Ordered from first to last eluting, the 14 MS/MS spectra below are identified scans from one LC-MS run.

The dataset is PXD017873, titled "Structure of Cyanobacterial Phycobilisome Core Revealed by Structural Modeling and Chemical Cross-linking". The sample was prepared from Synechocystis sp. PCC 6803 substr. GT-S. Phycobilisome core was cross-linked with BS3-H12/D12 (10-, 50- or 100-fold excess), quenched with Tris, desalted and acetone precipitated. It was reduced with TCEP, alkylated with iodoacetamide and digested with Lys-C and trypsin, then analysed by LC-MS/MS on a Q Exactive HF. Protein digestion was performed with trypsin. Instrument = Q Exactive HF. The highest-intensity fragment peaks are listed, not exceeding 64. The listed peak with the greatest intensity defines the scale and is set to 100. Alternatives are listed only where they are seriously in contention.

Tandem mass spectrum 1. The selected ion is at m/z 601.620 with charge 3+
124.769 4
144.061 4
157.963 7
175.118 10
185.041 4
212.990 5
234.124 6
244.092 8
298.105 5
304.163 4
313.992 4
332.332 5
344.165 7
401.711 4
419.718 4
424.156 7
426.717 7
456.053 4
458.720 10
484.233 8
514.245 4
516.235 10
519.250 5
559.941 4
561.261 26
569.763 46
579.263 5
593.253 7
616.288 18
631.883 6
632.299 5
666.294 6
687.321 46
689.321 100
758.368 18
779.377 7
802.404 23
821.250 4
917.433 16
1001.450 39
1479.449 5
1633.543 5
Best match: RMQEAAAQDLGAEQER
Confidence: 99%
Modifications: none | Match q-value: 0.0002 | Protein's organism: Synechocystis sp.
Assigned peaks: 175.118 [y1]; 244.092 [internal QD]; 304.163 [y2]; 344.165 [b6(2+)]; 401.711 [y7(2+)]; 514.245 [y9-H2O(2+)]; 561.261 [y4]; 616.288 [b5]; 632.299 [y5]; 687.321 [b6]; 689.321 [y6]; 758.368 [b7]; 802.404 [y7]; 917.433 [y8]; 1001.450 [b9]

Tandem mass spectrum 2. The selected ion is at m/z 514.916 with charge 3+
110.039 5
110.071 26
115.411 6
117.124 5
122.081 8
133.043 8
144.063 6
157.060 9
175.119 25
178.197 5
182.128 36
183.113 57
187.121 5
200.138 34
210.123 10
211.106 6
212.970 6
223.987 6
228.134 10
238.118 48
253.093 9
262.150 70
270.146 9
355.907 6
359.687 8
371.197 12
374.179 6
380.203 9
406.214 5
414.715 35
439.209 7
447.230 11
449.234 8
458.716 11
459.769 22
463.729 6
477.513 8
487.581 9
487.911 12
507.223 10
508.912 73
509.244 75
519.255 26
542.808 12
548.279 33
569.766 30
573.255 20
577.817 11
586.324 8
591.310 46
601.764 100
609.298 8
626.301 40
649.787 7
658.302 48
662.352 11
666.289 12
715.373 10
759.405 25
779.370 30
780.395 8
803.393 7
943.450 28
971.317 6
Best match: QVLGNDHLM(ox)SQER
Confidence: 99%
Modifications: oxidation on M9 | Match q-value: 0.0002 | Protein's organism: Synechocystis sp.
Assigned peaks: 110.071 [imm(H)]; 175.119 [y1]; 200.138 [a2]; 210.123 [b2-H2O]; 211.106 [b2-NH3]; 228.134 [b2]; 253.093 [internal DH]; 374.179 [b7-NH3(2+)]; 439.209 [y11(3+)]; 458.716 [y7(2+)]; 507.223 [y8-H2O(2+)]; 508.912 [prec-H2O(3+)]; 509.244 [prec-NH3(3+)]; 519.255 [y4]; 569.766 [y10-CH4SO(2+)]; 573.255 [y9(2+)]; 601.764 [y10(2+)]; 609.298 [b6-H2O]; 649.787 [y11-NH3(2+)]; 658.302 [y11(2+)]; 666.289 [y5]; 715.373 [y6-CH4SO]; 779.370 [y6]

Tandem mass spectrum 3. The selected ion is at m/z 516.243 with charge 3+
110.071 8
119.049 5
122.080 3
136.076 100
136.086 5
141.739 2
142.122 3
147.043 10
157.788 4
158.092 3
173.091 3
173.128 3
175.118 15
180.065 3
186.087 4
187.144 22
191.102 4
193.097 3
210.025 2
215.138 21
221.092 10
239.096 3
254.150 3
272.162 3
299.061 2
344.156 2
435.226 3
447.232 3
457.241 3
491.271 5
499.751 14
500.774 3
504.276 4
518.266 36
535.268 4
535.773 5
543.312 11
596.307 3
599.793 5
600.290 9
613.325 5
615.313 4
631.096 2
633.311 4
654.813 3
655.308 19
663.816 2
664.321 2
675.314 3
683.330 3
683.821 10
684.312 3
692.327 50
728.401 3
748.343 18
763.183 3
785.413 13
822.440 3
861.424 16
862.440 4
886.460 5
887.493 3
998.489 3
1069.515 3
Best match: YGQEAHLDESLER
Confidence: 99%
Modifications: none | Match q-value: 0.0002 | Protein's organism: Synechocystis sp.
Assigned peaks: 110.071 [imm(H)]; 136.076 [imm(Y)]; 158.092 [y1-NH3]; 175.118 [y1]; 186.087 [internal GQ]; 193.097 [a2]; 221.092 [b2]; 499.751 [y8(2+)]; 504.276 [y4]; 535.268 [y9(2+)]; 535.773 [y9(2+) M+1]; 599.793 [y10(2+)]; 615.313 [y5-H2O]; 633.311 [y5]; 654.813 [y11-H2O(2+)]; 655.308 [y11-NH3(2+)]; 663.816 [y11(2+)]; 664.321 [y11(2+) M+1]; 683.821 [y12-NH3(2+)]; 692.327 [y12(2+)]; 748.343 [y6]; 861.424 [y7]; 998.489 [y8]; 1069.515 [y9]

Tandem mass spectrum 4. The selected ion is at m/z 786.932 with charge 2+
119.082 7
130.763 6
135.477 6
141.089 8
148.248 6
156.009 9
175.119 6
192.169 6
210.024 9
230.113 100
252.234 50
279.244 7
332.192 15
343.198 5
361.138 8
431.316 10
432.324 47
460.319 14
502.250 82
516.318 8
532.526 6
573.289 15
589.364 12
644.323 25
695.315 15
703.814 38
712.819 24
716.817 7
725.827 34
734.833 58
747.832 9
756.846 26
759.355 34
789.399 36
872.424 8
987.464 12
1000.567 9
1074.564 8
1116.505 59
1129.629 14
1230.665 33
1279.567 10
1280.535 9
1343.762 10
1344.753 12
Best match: TQITEQTAAIAIANK
Confidence: 90%
Modifications: none | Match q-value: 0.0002 | Protein's organism: Synechocystis sp.
Assigned peaks: 230.113 [b2]; 332.192 [y3]; 343.198 [b3]; 516.318 [y5]; 573.289 [b5]; 1000.567 [y10]; 1129.629 [y11]; 1230.665 [y12]; 1343.762 [y13]

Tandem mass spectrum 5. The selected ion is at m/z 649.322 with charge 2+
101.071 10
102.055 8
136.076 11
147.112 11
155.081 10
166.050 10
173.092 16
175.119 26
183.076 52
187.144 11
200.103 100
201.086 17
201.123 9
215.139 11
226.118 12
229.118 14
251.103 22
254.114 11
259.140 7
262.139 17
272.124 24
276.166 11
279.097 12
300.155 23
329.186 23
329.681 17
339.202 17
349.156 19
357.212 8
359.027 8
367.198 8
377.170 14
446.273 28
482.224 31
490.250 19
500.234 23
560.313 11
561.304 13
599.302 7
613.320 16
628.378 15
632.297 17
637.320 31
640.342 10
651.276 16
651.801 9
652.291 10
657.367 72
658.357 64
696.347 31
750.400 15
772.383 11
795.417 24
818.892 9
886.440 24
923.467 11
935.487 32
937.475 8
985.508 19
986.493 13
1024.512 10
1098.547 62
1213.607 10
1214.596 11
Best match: AQYGQIFLDDK
Confidence: 99%
Modifications: none | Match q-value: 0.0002 | Protein's organism: Synechocystis sp.
Assigned peaks: 101.071 [imm(Q)]; 136.076 [imm(Y)]; 147.112 [y1]; 183.076 [b2-NH3]; 200.103 [b2]; 262.139 [y2]; 377.170 [y3]; 490.250 [y4]; 637.320 [y5]; 750.400 [y6]; 935.487 [y8]; 1098.547 [y9]

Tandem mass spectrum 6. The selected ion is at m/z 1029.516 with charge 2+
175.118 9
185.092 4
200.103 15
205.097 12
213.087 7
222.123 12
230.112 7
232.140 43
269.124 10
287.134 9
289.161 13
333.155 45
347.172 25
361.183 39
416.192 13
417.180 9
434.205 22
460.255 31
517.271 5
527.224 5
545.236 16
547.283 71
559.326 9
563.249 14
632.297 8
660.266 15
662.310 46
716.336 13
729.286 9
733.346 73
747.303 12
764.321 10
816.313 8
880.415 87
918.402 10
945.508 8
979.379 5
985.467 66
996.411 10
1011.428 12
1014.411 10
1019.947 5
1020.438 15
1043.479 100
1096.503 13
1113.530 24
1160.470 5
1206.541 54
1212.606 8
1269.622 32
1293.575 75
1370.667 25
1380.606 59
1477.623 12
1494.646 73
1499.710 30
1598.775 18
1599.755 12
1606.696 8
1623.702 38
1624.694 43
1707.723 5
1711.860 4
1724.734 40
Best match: AQFLVETGVQPQQDLDNR
Confidence: 99%
Modifications: none | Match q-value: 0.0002 | Protein's organism: Synechocystis sp.
Assigned peaks: 175.118 [y1]; 200.103 [b2]; 289.161 [y2]; 347.172 [b3]; 460.255 [b4]; 517.271 [y4]; 559.326 [b5]; 632.297 [y5]; 945.508 [b9]; 985.467 [y8]; 1096.503 [y9-NH3]; 1113.530 [y9]; 1212.606 [y10]; 1269.622 [y11]; 1370.667 [y12]; 1499.710 [y13]; 1598.775 [y14]; 1711.860 [y15]
Probable co-eluting peptide: FGQTENSSYYFADSVEGR (2+), giving 205.097 [b2]; 232.140 [y2]; 333.155 [b3]; 361.183 [y3]; 434.205 [b4]; 547.283 [y5]; 563.249 [b5]; 662.310 [y6]; 733.346 [y7]; 764.321 [b7]; 880.415 [y8]; 1014.411 [b9]; 1043.479 [y9]; 1206.541 [y10]; 1293.575 [y11]; 1380.606 [y12]; 1494.646 [y13]; 1623.702 [y14]; 1724.734 [y15]

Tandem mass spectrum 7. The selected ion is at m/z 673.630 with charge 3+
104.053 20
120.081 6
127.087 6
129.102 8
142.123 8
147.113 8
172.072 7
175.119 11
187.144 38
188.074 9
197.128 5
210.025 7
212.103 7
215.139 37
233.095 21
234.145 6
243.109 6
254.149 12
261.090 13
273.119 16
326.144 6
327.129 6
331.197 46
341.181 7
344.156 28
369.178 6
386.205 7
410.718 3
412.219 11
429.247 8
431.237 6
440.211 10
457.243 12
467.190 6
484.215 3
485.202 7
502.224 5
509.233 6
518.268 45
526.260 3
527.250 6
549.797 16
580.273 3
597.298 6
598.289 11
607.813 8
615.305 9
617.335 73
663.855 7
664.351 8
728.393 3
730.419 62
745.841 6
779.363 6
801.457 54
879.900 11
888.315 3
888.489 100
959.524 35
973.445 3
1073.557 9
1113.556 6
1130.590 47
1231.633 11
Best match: MEGPNNFQQGHWFDPSK
Confidence: 90%
Modifications: none | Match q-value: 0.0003 | Protein's organism: Synechocystis sp.
Assigned peaks: 104.053 [imm(M)]; 120.081 [imm(F)]; 129.102 [y1-H2O]; 147.113 [y1]; 233.095 [a2]; 234.145 [y2]; 261.090 [b2]; 331.197 [y3]; 745.841 [y12(2+)]; 779.363 [y6]; 879.900 [y15(2+)]; 973.445 [y8]
Probable co-eluting peptide: ITGNASAIVSNAAR (2+), giving 175.119 [y1]; 215.139 [b2]; 386.205 [b4]; 431.237 [y4]; 518.268 [y5]; 615.305 [b7]; 617.335 [y6]; 728.393 [b8]; 730.419 [y7]; 801.457 [y8]; 888.489 [y9]; 959.524 [y10]; 1130.590 [y12]; 1231.633 [y13]

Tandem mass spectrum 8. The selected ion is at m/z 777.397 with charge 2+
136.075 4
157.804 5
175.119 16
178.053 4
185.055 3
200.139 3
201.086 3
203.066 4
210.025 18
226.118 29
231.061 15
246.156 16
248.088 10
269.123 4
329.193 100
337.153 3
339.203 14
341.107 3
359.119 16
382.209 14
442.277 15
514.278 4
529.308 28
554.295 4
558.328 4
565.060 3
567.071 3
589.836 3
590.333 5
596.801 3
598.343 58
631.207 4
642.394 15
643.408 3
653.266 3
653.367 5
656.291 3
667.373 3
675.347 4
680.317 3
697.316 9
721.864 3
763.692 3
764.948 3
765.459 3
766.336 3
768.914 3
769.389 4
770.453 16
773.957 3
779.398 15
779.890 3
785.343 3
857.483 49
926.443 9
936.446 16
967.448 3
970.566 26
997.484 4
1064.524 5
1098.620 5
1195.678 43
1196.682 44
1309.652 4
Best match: DDQPQLSQLSLPGR
Confidence: 99%
Modifications: none | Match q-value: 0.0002 | Protein's organism: Synechocystis sp.
Assigned peaks: 175.119 [y1]; 203.066 [a2]; 226.118 [internal QP]; 231.061 [b2]; 329.193 [y3]; 339.203 [internal PQL]; 341.107 [b3-H2O]; 359.119 [b3]; 442.277 [y4]; 529.308 [y5]; 554.295 [internal PQLSQ]; 598.343 [y11(2+)]; 642.394 [y6]; 653.367 [y12-H2O(2+)]; 667.373 [internal PQLSQL]; 697.316 [b6]; 766.336 [b7-H2O]; 770.453 [y7]; 857.483 [y8]; 970.566 [y9]; 1098.620 [y10]; 1195.678 [y11]; 1196.682 [y11 M+1]

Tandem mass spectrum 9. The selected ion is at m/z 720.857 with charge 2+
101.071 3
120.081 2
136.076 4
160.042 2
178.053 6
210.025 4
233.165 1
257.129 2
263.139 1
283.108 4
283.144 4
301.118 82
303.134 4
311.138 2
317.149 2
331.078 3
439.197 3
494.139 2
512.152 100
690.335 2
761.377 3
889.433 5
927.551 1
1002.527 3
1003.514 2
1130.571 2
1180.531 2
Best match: YFQLQAEDITGR
Confidence: 90%
Modifications: none | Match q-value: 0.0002 | Protein's organism: Synechocystis sp.
Assigned peaks: 101.071 [imm(Q)]; 120.081 [imm(F)]; 136.076 [imm(Y)]; 283.144 [a2]; 311.138 [b2]; 439.197 [b3]; 690.335 [y6]; 761.377 [y7]; 889.433 [y8]; 1002.527 [y9]; 1130.571 [y10]

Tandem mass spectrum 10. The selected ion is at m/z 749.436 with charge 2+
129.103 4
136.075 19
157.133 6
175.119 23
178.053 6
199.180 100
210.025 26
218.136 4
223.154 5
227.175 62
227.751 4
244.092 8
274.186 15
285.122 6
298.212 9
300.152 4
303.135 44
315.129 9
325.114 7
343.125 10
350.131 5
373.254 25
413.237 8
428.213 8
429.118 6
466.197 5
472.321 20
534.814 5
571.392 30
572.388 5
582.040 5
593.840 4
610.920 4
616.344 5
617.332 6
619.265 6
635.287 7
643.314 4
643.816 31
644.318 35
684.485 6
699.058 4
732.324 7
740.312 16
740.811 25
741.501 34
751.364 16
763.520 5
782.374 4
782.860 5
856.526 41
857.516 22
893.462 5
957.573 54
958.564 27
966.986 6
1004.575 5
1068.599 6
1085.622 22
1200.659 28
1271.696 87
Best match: LIADQTDGLVVVVR
Confidence: 99%
Modifications: none | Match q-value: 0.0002 | Protein's organism: Synechocystis sp.
Assigned peaks: 175.119 [y1]; 199.180 [a2]; 227.175 [b2]; 244.092 [internal DQ]; 274.186 [y2]; 298.212 [b3]; 315.129 [internal ADQ]; 373.254 [y3]; 413.237 [b4]; 428.213 [internal IADQ]; 472.321 [y4]; 571.392 [y5]; 684.485 [y6]; 741.501 [y7]; 856.526 [y8]; 957.573 [y9]; 1068.599 [y10-NH3]; 1085.622 [y10]; 1200.659 [y11]; 1271.696 [y12]

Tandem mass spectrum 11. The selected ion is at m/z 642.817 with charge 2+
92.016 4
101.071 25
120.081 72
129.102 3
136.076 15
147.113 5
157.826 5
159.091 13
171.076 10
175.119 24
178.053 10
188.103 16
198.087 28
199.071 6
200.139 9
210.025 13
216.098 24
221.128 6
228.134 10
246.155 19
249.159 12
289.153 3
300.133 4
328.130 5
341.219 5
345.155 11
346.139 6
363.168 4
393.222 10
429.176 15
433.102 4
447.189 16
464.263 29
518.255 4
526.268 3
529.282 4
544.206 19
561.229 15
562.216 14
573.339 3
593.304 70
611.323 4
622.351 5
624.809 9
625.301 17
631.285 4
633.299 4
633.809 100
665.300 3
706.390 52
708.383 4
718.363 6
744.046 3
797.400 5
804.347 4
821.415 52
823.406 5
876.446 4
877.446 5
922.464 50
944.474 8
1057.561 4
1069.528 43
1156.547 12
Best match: QSFTDIEAFAR
Confidence: 99%
Modifications: none | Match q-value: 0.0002 | Protein's organism: Synechocystis sp.
Assigned peaks: 101.071 [a1]; 120.081 [imm(F)]; 175.119 [y1]; 188.103 [a2]; 198.087 [b2-H2O]; 199.071 [b2-NH3]; 216.098 [b2]; 246.155 [y2]; 345.155 [b3-H2O]; 346.139 [b3-NH3]; 363.168 [b3]; 393.222 [y3]; 447.189 [b4-NH3]; 464.263 [y4]; 526.268 [y9-H2O(2+)]; 561.229 [b5-H2O]; 562.216 [b5-NH3]; 593.304 [y5]; 633.809 [prec-H2O(2+)]; 706.390 [y6]; 804.347 [b7-NH3]; 821.415 [y7]; 922.464 [y8]; 1069.528 [y9]

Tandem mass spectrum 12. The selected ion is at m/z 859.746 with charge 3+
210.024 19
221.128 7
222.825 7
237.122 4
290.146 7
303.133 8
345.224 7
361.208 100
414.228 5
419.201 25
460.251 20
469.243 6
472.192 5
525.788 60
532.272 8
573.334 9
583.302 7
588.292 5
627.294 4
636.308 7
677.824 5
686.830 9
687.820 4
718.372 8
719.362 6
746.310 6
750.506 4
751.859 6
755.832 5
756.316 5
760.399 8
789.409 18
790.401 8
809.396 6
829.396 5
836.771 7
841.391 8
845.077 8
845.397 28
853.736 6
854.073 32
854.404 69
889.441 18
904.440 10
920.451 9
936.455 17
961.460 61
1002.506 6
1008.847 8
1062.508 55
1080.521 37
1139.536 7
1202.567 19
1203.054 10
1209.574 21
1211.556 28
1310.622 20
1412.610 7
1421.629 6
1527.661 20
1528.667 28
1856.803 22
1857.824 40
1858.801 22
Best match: RFDELVESYSGEDLTDYNLRR
Confidence: 90%
Modifications: none | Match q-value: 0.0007 | Protein's organism: Synechocystis sp.
Assigned peaks: 361.208 [y5(2+)]; 419.201 [b3]; 469.243 [y7(2+)]; 525.788 [y8(2+)]; 583.302 [y9(2+)]; 760.399 [b6]; 853.736 [prec-H2O(3+)]; 854.073 [prec-NH3(3+)]; 854.404 [prec-NH3(3+) M+1]; 889.441 [b7]; 920.451 [y7-NH3]; 1139.536 [b9]; 1527.661 [b13]; 1528.667 [b13 M+1]; 1856.803 [b16]

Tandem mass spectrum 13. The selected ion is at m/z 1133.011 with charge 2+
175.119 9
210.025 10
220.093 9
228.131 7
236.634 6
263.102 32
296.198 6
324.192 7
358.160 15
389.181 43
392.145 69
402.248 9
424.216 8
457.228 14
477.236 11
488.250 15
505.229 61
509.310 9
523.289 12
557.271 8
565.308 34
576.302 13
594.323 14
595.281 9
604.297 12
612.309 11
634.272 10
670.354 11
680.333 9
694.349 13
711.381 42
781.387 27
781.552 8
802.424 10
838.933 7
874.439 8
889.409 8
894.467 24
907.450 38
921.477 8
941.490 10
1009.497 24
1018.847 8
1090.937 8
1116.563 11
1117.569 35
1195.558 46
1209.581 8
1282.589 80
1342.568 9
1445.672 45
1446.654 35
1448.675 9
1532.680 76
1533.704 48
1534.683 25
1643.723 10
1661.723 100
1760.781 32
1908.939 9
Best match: FDELVESYSGEDLTDYNLR
Confidence: 99%
Modifications: none | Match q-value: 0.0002 | Protein's organism: Synechocystis sp.
Assigned peaks: 175.119 [y1]; 263.102 [b2]; 358.160 [internal DEL]; 392.145 [b3]; 402.248 [y3]; 457.228 [internal DELV]; 477.236 [a4]; 505.229 [b4]; 565.308 [y4]; 576.302 [a5]; 604.297 [b5]; 680.333 [y5]; 781.387 [y6]; 894.467 [y7]; 1009.497 [y8]; 1195.558 [y10]; 1282.589 [y11]; 1532.680 [y13]; 1643.723 [y14-H2O]; 1661.723 [y14]; 1760.781 [y15]

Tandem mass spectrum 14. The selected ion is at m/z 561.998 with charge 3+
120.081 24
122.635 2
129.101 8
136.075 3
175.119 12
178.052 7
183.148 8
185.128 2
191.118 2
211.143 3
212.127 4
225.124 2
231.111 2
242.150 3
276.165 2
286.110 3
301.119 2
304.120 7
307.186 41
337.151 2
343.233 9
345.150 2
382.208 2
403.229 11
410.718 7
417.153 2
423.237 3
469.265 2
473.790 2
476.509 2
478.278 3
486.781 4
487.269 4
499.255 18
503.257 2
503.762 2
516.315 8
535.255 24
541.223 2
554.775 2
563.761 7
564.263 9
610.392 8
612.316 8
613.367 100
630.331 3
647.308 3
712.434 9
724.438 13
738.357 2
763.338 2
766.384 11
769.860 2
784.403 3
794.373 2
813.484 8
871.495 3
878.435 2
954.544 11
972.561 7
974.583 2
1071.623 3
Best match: KLTPGLNFTVPILDR
Confidence: 99%
Modifications: none | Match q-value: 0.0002 | Protein's organism: Synechocystis sp.
Assigned peaks: 120.081 [imm(F)]; 175.119 [y1]; 183.148 [internal PI-CO]; 211.143 [internal PI]; 307.186 [y5(2+)]; 343.233 [b3]; 382.208 [internal PGLN]; 403.229 [y3]; 486.781 [b9(2+)]; 516.315 [y4]; 610.392 [b6]; 613.367 [y5]; 712.434 [y6]; 724.438 [b7]; 813.484 [y7]; 871.495 [b8]; 954.544 [b9-H2O]; 972.561 [b9]; 1071.623 [b10]